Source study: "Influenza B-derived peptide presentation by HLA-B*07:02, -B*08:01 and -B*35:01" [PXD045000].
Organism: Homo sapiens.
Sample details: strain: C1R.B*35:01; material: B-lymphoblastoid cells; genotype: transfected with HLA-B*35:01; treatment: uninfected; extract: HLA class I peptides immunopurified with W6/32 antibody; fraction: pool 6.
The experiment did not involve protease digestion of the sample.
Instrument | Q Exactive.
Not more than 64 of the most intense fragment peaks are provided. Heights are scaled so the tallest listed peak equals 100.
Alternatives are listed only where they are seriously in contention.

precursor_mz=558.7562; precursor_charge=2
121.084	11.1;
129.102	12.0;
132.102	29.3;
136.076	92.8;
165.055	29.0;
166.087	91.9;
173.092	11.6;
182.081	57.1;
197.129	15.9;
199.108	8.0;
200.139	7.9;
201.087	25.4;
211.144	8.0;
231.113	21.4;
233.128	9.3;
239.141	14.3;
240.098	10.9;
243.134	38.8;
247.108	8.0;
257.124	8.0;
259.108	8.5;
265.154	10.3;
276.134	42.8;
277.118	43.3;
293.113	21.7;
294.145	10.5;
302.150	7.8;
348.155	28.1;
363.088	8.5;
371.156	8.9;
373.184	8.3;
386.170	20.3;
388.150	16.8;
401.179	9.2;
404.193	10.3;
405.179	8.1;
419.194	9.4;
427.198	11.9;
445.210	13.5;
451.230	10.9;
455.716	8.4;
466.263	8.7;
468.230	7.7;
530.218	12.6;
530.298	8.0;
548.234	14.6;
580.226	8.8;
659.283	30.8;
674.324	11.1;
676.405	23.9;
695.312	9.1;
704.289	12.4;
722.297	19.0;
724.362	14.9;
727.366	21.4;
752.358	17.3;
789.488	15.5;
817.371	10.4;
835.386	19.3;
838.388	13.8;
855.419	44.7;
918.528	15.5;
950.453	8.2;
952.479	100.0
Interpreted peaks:
- y1, 166.087
- y2, 294.145
- b2, 201.087
- b3, 348.155
- b4, 419.194
- b5, 548.234
- b6, 695.312
- y2-18, 276.134
- y2-17, 277.118
- y3-18, 404.193
- y3-17, 405.179
- b4-18, 401.179
- b5-18, 530.218
- a2, 173.092
Proposed sequence: EAFAEFQQF
Probability: 99%
Alternative assignments: nothing close
Elemental formula: C53H69N11O16
Calculated mass: 1115.4924 Da
Matched intensity: 26%
Cleavages seen: 7 of 8
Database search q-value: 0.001
Species: Homo sapiens
Neutral mass: 1115.498 Da
Stretches of unproven order: E1-A2